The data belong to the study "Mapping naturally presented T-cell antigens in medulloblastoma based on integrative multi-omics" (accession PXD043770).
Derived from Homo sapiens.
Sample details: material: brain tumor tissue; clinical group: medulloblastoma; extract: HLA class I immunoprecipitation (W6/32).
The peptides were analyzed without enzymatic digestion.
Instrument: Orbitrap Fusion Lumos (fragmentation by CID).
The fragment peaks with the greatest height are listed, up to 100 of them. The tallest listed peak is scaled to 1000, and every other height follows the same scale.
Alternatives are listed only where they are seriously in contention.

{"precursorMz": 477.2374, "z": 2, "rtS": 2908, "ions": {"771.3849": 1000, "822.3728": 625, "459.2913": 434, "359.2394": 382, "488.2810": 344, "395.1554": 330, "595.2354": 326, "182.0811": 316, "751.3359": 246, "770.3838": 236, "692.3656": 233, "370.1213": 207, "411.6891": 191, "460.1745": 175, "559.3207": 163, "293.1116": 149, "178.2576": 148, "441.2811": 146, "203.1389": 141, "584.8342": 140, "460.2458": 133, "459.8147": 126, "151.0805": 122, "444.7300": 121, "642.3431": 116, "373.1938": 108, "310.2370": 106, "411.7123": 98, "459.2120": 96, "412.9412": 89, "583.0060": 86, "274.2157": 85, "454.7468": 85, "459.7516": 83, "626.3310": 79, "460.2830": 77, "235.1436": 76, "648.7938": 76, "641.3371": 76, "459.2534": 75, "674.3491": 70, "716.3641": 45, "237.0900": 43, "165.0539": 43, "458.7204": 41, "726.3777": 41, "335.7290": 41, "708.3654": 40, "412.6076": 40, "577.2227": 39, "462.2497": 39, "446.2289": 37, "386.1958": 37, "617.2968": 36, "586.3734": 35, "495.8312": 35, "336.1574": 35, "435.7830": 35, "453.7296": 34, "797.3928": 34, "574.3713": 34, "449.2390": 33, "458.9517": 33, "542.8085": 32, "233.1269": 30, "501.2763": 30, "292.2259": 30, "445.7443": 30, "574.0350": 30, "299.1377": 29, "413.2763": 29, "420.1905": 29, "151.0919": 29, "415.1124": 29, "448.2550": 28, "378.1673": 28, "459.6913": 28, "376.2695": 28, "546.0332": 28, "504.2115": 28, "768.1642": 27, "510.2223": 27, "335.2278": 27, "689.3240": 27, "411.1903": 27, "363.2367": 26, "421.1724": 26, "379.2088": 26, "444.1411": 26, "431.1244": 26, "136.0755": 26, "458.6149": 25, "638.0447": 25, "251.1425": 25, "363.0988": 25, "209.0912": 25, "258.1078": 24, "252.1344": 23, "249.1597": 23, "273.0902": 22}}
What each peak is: 203.1389 -> y2, 359.2394 -> y3, 488.2810 -> y4, 559.3207 -> y5, 674.3491 -> y6, 373.1938 -> y7++, 209.0912 -> b2, 395.1554 -> b4, 595.2354 -> b6, 751.3359 -> b7, 822.3728 -> b8, 411.6891 -> b8++, 577.2227 -> b6-H2O, 252.1344 -> a3, 258.1078 -> internal-ADA
Rank 1: [Gln->pyro-Glu]-QPADAERAL
Chance of being right: 99%
Calculated monoisotopic mass: 952.4614 Da; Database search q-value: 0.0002; Neutral mass: 952.460 Da; Order not fixed by the main ion series: Q1-P2